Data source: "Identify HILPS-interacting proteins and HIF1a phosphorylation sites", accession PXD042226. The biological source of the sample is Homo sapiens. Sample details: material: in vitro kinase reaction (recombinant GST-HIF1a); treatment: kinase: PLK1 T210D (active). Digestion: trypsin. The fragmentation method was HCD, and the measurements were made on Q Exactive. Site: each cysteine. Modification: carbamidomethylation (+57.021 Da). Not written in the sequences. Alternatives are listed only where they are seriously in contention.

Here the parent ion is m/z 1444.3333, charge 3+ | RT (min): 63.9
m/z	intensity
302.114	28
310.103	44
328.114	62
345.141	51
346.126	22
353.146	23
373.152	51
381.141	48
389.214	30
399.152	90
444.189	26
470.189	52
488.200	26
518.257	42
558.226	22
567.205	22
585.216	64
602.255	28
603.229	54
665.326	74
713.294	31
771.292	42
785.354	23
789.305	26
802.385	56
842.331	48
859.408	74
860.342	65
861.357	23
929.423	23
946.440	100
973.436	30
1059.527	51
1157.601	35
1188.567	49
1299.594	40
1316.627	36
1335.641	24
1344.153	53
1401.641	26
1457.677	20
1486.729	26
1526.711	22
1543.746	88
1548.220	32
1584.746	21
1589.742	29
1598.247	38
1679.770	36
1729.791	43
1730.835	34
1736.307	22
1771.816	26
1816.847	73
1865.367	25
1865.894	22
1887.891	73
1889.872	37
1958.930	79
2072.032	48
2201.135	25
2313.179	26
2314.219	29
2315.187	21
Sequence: EESAADWALYTYEDGSDDLKLAASGEGGLQELSGHFENQK 99%
Mods: none
Mass error: +7.4 ppm
Cleavages seen: 24 of 39
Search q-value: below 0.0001
Source protein: Drebrin (DBN1, Q16643)
Protein positions: 23-62
What each peak is: y8 (946.440), b4-H2O (399.152), y14 (1543.746), y19 (1958.930), y5 (665.326), y7 (859.408), y17 (1816.847), y18 (1887.891), b8 (860.342), b6-H2O (585.216), b3-H2O (328.114), y6 (802.385), b6 (603.229), y26^2+ (1344.153), b5-H2O (470.189), int ADW (373.152), y9 (1059.527), int SAAD (345.141), y10 (1188.567), b8-H2O (842.331), y20 (2072.032), y4 (518.257), b7-H2O (771.292), y11-NH3 (1299.594), y30^2+ (1598.247), y11 (1316.627), y31^2+ (1679.770), b9 (973.436), y3 (389.214), y30-NH3^2+ (1589.742), int DW (302.114), y22 (2313.179), y13 (1486.729), b7 (789.305), y33^2+ (1771.816), int AADW (444.189), b5 (488.200), y26-NH3^2+ (1335.641), y6-NH3 (785.354), y8-NH3 (929.423), y32^2+ (1736.307), y14-NH3 (1526.711), b3 (346.126), y28-NH3^2+ (1457.677)